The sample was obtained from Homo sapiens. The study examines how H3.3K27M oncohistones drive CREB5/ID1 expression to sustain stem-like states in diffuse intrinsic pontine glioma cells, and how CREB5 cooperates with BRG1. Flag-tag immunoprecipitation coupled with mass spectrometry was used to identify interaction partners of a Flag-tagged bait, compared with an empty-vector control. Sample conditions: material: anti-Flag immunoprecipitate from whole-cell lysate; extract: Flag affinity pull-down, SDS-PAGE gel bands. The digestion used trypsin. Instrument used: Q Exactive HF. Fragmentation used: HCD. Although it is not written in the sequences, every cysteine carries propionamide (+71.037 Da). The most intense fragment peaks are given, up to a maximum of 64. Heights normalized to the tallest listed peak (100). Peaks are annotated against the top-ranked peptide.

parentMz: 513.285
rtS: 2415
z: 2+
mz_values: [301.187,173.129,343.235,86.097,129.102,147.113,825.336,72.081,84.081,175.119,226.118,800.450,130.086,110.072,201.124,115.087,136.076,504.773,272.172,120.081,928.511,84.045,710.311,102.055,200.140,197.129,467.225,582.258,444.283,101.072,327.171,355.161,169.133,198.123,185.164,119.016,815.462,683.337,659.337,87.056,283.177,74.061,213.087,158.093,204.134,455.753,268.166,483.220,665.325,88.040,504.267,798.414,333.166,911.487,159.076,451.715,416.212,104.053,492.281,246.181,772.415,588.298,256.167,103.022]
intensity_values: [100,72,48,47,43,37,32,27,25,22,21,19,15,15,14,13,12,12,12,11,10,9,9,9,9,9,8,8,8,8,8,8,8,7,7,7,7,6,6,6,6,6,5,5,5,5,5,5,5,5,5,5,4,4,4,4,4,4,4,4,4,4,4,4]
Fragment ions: 147.113 y1 +K; 246.181 y2 +V; 343.235 y3 +P; 444.283 y4 +T; 800.450 y7 +EQV; 928.511 y8 +Q; 226.118 b2 +PQ; 355.161 b3 +E; 483.220 b4 +Q; 683.337 b6 +VT; 129.102 y1-H2O; 130.086 y1-NH3; 911.487 y8-NH3; 455.753 y8-H2O++; 665.325 b6-H2O; 198.123 a2; 504.773 prec-NH3++; 72.081 V immonium; 74.061 T immonium; 84.045 E-H2O immonium; 84.081 K-NH3 immonium; 101.072 Q immonium; 102.055 E immonium
Leading candidate: PQEQVTPVK
Certainty: 99%
Calculated mass: 1024.5553 Da; Explained intensity: 39%; Backbone bonds with an ion: 8 of 8; From protein: Inositol 1,4,5-trisphosphate-gated calcium channel ITPR1 (ITPR1, Q14643); Residues: 795-803; Species: Homo sapiens; Precursor neutral mass: 1024.555 Da